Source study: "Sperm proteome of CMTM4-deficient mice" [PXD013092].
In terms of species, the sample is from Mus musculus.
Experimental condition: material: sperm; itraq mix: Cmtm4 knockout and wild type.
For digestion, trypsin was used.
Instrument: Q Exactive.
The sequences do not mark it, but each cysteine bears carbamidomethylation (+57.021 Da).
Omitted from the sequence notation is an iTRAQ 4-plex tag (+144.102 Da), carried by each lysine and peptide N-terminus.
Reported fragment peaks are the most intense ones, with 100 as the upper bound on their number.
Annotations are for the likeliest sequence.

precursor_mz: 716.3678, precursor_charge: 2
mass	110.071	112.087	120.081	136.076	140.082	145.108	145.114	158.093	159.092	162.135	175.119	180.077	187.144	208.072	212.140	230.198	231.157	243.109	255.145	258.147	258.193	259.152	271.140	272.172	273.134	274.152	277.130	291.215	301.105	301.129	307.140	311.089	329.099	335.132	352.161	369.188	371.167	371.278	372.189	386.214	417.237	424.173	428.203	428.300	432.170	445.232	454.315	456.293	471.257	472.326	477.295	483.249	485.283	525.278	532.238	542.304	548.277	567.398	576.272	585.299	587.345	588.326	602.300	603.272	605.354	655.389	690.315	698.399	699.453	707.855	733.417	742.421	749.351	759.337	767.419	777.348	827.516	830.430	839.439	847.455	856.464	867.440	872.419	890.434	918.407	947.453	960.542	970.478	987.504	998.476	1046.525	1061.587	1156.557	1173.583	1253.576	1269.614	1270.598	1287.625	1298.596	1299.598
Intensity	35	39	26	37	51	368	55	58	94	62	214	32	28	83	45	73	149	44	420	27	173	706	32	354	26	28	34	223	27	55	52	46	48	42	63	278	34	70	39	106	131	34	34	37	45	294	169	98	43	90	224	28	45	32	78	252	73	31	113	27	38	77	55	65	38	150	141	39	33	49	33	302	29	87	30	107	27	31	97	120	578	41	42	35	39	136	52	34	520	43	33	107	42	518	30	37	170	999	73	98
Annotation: 112.087 Imm-R-NH3 | 145.108 cleaved tag | 158.093 y1-NH3+ | 159.092 Imm-W | 175.119 y1+ | 231.157 a1+ | 255.145 y2-NH3+ | 258.147 int. SLG | 259.152 b1+ | 271.140 int. GVN | 272.172 y2+ | 369.188 y3-NH3+ | 372.189 int. NSLG | 386.214 y3+ | 417.237 a2+ | 428.203 b2-NH3+ | 432.170 int. WMN | 445.232 b2+ | 485.283 y4+ | 525.278 y5-NH3+ | 542.304 y5+ | 548.277 a3+ | 576.272 b3+ | 655.389 y6+ | 690.315 b4+ | 707.855 prec-NH3++ | 742.421 y7+ | 749.351 a5+ | 759.337 b5-H2O+ | 777.348 b5+ | 839.439 y8-NH3+ | 856.464 y8+ | 872.419 b6-H2O+ | 890.434 b6+ | 947.453 b7+ | 970.478 y9-NH3+ | 987.504 y9+ | 1046.525 b8+ | 1156.557 y10-NH3+ | 1173.583 y10+
Proposed peptide: NWMNSLGVNPR
ID confidence: 99%
Competing matches: -
Molecular formula: C59[13C]3H98N19[15N]O17S
Calculated monoisotopic mass: 1430.7211 Da
Mass error: -0.0 ppm
Cleavages seen: 10 of 10
Protein: Plastin-2 (Lcp1, Q61233)
Residues: 402-412
Species: Mus musculus